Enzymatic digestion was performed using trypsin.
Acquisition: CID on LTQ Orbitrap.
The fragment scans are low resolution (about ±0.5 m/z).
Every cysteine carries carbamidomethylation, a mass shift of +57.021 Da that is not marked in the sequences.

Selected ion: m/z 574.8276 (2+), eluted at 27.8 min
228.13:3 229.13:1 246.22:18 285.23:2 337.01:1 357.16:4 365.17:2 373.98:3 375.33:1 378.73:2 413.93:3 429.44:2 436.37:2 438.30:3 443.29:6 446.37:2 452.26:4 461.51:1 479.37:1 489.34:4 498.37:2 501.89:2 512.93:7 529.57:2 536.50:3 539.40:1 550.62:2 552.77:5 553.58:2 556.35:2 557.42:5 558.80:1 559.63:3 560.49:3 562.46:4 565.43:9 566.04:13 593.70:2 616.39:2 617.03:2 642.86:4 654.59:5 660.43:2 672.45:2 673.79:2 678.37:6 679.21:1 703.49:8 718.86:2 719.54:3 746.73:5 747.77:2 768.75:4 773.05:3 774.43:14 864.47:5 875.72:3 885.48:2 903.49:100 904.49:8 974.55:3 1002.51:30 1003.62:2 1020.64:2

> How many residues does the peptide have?
Peptide length = 11 residues.

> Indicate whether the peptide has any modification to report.
No modifications to list.

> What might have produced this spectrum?
1. AGRGFTLAEVK	secure

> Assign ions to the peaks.
246.22: y2, 446.37: y4, 864.47: y8, 1020.64: y9, 489.34: b5, 703.49: b7, 774.43: b8, 903.49: b9, 1002.51: b10, 228.13: y2-H2O, 357.16: y3-H2O, 974.55: a10, 566.04: p-H2O^2+, 904.49: b9 13C

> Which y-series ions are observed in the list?
y2, y4, y8 and y9.